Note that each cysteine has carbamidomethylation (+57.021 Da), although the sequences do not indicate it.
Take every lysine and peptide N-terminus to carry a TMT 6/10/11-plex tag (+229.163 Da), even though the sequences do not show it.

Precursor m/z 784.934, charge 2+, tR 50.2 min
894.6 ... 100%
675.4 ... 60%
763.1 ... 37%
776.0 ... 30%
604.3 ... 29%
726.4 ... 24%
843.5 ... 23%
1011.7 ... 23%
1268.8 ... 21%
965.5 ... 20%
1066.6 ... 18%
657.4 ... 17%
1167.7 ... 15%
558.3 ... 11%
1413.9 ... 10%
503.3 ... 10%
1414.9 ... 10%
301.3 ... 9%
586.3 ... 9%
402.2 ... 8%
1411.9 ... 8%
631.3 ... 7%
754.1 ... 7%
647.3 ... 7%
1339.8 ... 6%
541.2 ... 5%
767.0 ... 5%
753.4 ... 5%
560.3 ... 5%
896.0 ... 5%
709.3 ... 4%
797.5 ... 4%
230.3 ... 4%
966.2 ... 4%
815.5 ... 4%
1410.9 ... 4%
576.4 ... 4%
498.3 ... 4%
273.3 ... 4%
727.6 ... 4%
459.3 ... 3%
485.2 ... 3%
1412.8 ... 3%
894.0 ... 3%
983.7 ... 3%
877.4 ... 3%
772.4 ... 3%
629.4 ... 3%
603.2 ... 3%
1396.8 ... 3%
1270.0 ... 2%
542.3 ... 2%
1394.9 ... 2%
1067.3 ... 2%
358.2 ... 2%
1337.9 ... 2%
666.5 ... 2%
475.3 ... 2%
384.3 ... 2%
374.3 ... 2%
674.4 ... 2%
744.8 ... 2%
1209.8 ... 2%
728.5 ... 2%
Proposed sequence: ATTTAPAPAPTQGR, 0.99
Elemental formula: C64[13C]4H114N19[15N]O22
Calculated mass: 1567.8521 Da
Bonds covered: 10 of 13
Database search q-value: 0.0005
Protein match: Uncharacterized protein (PAPYR_11318, A0ABQ8U5T1)
Protein positions: 40-53
Species: Paratrimastix pyriformis
Stretches of unproven order: P10-G13
Peak assignments: 894.6 is y9; 675.4 is b5; 776.0 is precursor-H2O^2; 604.3 is b4; 726.4 is y7; 843.5 is b7; 1011.7 is b9; 1268.8 is y13; 965.5 is y10; 1066.6 is y11; 657.4 is b5-H2O; 1167.7 is y12; 558.3 is y5; 503.3 is b3; 301.3 is b1; 586.3 is b4-H2O; 402.2 is b2; 647.3 is a5; 541.2 is y5-NH3; 797.5 is y8; 815.5 is a7; 576.4 is a4; 273.3 is a1; 983.7 is a9; 877.4 is y9-NH3; 772.4 is b6; 629.4 is y6; 1270.0 is y13 isotope; 542.3 is y5-NH3 isotope; 1394.9 is b13; 475.3 is a3; 384.3 is b2-H2O; 374.3 is a2

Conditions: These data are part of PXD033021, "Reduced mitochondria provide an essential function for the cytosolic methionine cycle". Sample species: Paratrimastix pyriformis. The protease here was trypsin. Note that the data were acquired on Orbitrap Fusion with CID fragmentation. Expect fragment mass errors of up to 0.5 m/z.